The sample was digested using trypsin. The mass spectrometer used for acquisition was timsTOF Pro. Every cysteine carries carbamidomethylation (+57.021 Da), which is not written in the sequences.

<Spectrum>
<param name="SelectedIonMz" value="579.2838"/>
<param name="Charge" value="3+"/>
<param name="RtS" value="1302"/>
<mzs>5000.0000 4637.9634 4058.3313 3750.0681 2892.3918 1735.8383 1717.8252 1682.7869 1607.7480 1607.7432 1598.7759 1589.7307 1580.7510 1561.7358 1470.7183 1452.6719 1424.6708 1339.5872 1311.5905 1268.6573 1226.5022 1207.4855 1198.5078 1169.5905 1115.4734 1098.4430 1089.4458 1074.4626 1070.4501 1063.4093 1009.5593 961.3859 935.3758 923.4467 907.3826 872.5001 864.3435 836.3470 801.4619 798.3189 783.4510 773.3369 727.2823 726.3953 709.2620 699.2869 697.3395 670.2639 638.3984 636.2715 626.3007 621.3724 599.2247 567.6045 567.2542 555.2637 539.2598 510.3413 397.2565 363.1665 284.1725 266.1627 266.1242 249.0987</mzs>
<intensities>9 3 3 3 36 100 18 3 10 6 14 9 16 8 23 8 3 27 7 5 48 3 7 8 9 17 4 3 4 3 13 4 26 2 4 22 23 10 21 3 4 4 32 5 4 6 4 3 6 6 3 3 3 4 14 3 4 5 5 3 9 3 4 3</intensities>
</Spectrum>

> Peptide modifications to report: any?
No.

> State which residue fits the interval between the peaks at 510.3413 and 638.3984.
For a gap of 128.0571, the match is glutamine (Q), with residue mass 128.0586.

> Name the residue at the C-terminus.
K, lysine.

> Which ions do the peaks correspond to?
249.0987 -> b2-NH3, 266.1242 -> b2, 266.1627 -> y2-H2O, 284.1725 -> y2, 363.1665 -> internal AYQ, 397.2565 -> y3, 510.3413 -> y4, 539.2598 -> a5, 567.2542 -> b5, 621.3724 -> y5-NH3, 638.3984 -> y5, 699.2869 -> a6, 727.2823 -> b6, 801.4619 -> y6, 836.3470 -> a7, 864.3435 -> b7, 872.5001 -> y7, 907.3826 -> a8, 935.3758 -> b8, 1009.5593 -> y8, 1070.4501 -> a9, 1098.4430 -> b9, 1169.5905 -> y9, 1198.5078 -> a10, 1226.5022 -> b10, 1268.6573 -> y10, 1311.5905 -> a11, 1339.5872 -> b11, 1424.6708 -> a12, 1452.6719 -> b12, 1470.7183 -> y12, 1561.7358 -> a13, 1589.7307 -> b13, 1598.7759 -> y13, 1735.8383 -> parent

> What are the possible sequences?
HQSDVCHAYQILHK, very high, 99%